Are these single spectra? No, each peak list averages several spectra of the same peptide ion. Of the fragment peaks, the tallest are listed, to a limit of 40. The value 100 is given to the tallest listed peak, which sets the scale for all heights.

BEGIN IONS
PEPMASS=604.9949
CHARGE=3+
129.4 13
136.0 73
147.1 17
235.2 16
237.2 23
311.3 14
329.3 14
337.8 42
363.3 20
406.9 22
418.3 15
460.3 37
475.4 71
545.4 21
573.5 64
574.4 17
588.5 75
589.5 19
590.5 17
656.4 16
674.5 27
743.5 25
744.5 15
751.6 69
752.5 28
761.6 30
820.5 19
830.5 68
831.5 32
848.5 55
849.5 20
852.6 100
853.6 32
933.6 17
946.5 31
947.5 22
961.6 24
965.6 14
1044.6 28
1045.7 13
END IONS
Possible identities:
1) RSESITSSLTYIGGTIK (99%)
Mods: none
Chemical formula: C78H133N21O28
Monoisotopic mass: 1811.9629 Da
Intensity explained: 75%
Cleavages seen: 11 of 16
Peak assignments: {"147.1": "y1", "337.8": "b6^2", "418.3": "y4", "460.3": "b4", "475.4": "y5", "545.4": "a5", "573.5": "b5", "574.4": "b5 iso1", "588.5": "y6", "589.5": "y6 iso1", "656.4": "b6-18", "674.5": "b6", "743.5": "b7-18", "751.6": "y7", "752.5": "y7 iso1", "761.6": "b7", "830.5": "b8-18", "831.5": "b8-18 iso1", "848.5": "b8", "849.5": "b8 iso1", "852.6": "y8", "853.6": "y8 iso1", "961.6": "b9", "965.6": "y9", "1044.6": "b10-18", "1045.7": "b10-18 iso1"}

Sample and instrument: Origin (species): Zea mays. MS/MS fragmentation: HCD. The fragment scans are low resolution (about ±0.5 m/z).